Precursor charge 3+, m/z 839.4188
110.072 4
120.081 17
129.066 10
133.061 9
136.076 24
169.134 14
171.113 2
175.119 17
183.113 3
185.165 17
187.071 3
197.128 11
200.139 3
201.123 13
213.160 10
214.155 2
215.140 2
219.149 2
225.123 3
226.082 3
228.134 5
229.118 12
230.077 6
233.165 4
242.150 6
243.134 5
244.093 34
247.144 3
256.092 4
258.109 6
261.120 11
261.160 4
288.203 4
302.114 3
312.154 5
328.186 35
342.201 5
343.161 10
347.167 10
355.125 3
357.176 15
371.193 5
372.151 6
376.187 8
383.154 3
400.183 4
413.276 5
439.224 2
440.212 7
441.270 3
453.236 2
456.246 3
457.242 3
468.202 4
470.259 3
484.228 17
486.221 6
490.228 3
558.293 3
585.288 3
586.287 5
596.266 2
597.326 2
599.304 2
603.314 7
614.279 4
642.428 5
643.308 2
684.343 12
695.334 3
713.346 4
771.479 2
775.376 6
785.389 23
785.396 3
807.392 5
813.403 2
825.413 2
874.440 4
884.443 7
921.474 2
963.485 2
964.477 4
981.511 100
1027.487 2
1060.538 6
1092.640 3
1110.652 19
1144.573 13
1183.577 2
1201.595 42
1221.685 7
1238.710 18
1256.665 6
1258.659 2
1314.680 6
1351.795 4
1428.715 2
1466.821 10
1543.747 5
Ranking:
1. GADQLEVFLDNLGYPVTSIHGDR, probability 0.99
Formula: C111H170N30O37; Calculated mass: 2515.2343 Da; Mass error: +0.1 ppm; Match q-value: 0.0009; Residues whose order the peaks leave open: G1-A2, L5-E6, F8-L9, P15-V16, S18-I19, G21-D22
Annotation: y9 = 981.511; y11 = 1201.595; b3 = 244.093; immonium Y = 136.076; y7 = 785.389; y4 = 484.228; immonium F = 120.081; y1 = 175.119; int DQL = 357.176; int PV-CO = 169.134; int VT = 201.123; y10 = 1144.573; y6 = 684.343; int EV = 229.118; int PV = 197.128; b2 = 129.066; y3 = 347.167; int LDN = 343.161; int EVF = 376.187; int QL = 242.150; b4 = 372.151; int DQLE = 486.221; y12 = 1314.680; int DN = 230.077; y14 = 1543.747; int LE = 243.134; int NL = 228.134; int LEV = 342.201; a6 = 586.287; int QLE = 371.193; y9-NH3 = 964.477; int FL-CO = 233.165; int FL = 261.160; b7 = 713.346; int DNLG = 400.183; b6 = 614.279; immonium H = 110.072; b4-NH3 = 355.125; int VF = 247.144; int LE-H2O = 225.123; int QLEV = 470.259; int LDNL = 456.246; int VT-H2O = 183.113; int NL-CO = 200.139; b3-H2O = 226.082; int FLDN = 490.228; int AD = 187.071; b7-H2O = 695.334; int VF-CO = 219.149; y13 = 1428.715; int QL-CO = 214.155; b6-H2O = 596.266; y11-H2O = 1183.577; int LG = 171.113; int LE-CO = 215.140

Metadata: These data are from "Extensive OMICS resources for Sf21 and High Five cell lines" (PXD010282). Species listed for the study: Spodoptera frugiperda and Trichoplusia ni. Sample details: strain: Sf21; material: cells; extract: tryptic peptides, high pH reversed-phase prefractionated; method: MaxQuant Andromeda peak list, HCD FTMS. Proteolysis: trypsin. Charge deconvolution was applied to those fragments whose charge was readable.